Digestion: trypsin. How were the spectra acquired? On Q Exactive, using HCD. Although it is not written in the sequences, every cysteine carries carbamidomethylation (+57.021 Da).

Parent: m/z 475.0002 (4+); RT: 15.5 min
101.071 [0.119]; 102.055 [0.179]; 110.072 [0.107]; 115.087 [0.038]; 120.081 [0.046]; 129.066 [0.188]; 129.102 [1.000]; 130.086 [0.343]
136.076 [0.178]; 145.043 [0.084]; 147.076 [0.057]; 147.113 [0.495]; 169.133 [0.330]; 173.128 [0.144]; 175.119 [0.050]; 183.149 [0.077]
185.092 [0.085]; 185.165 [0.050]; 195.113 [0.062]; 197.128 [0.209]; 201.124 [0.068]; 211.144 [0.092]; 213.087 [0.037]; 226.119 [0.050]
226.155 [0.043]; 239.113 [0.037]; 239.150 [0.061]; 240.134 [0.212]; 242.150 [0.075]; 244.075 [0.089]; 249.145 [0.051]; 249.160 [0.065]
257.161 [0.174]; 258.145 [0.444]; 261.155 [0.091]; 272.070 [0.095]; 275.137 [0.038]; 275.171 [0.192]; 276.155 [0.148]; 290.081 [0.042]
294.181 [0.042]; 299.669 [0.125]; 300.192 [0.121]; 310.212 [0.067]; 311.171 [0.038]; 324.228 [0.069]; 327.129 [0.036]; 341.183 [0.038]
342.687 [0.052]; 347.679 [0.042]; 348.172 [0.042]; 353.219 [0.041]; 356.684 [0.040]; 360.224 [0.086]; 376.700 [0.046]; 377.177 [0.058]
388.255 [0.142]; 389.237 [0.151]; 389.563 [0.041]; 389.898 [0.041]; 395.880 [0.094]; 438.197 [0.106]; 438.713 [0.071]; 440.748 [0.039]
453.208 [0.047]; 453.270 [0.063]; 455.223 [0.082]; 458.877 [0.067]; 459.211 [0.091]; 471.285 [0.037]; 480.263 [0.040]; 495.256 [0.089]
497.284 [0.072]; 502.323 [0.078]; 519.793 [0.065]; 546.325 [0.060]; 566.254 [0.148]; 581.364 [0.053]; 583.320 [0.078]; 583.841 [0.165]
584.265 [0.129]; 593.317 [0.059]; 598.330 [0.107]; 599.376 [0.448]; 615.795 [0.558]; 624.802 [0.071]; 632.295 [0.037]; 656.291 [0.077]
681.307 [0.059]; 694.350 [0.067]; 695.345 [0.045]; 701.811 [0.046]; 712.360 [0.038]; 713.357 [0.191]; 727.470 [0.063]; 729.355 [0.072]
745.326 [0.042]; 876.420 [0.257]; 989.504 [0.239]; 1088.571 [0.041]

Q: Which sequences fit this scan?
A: KPDNKEPVLYDTHVNK, very strong, 99%

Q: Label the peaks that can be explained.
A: y1-18 at 129.102 | y1 at 147.113 | y1-17 at 130.086 | y7 at 876.420 | y8 at 989.504 | y6 at 713.357 | immonium E at 102.055 | immonium Y at 136.076 | PDNKE internal at 584.265 | y5^2 at 299.669 | y5 at 598.330 | immonium H at 110.072 | b4-17 at 438.197 | y10^3 at 395.880 | y2 at 261.155 | y8^2 at 495.256 | y3 at 360.224 | b4 at 455.223 | b5 at 583.320 | y4 at 497.284 | y7^2 at 438.713 | PVL internal at 310.212 | b6-18 at 694.350 | b5^3 at 195.113 | y10^2 at 593.317 | y4^2 at 249.145 | DTHV internal at 453.208 | b2 at 226.155 | b6-17^2 at 348.172 | b6-18^2 at 347.679 | y9 at 1088.571 | b6^2 at 356.684 | b3 at 341.183 | b6 at 712.360 | PDN internal at 327.129